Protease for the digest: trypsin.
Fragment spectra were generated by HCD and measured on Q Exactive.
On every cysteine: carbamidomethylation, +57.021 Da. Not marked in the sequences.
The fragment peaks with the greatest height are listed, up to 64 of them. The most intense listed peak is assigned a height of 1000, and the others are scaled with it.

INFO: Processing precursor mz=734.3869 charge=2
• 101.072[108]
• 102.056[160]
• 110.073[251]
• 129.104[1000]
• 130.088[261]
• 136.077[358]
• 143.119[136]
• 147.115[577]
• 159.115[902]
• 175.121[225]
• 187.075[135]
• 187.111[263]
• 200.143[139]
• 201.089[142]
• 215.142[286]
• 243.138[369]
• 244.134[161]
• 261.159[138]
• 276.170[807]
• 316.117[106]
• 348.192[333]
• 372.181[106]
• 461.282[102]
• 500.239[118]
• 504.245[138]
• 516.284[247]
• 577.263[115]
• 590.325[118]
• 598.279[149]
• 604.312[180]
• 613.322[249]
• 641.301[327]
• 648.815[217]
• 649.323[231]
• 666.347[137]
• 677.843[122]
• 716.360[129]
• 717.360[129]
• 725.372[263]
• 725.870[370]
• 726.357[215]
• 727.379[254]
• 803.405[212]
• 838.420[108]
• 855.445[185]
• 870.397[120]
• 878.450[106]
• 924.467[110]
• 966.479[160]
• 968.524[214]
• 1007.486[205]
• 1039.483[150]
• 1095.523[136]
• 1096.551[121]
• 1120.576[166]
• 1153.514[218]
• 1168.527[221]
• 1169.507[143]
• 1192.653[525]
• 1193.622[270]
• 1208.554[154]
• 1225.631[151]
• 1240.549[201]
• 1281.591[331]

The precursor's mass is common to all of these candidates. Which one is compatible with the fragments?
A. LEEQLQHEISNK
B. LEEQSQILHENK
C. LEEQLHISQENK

Answer: A
b and y ions matched to peaks: 18 for A, 10 for B and 11 for C.

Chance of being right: 0.99
Labelled peaks: 101.072 -> Q immonium, 102.056 -> E immonium, 110.073 -> H immonium, 129.104 -> y1-H2O, 130.088 -> y1-NH3, 147.115 -> y1, 215.142 -> a2, 243.138 -> b2, 244.134 -> y2-NH3, 261.159 -> y2, 348.192 -> y3, 372.181 -> b3, 461.282 -> y4, 500.239 -> b4, 504.245 -> b8++, 590.325 -> y5, 604.312 -> b10++, 613.322 -> b5, 677.843 -> y11++, 725.372 -> precursor-H2O++, 725.870 -> precursor-NH3++, 727.379 -> y6, 838.420 -> y7-NH3, 855.445 -> y7, 878.450 -> b7, 968.524 -> y8, 1007.486 -> b8, 1120.576 -> b9, 1225.631 -> y10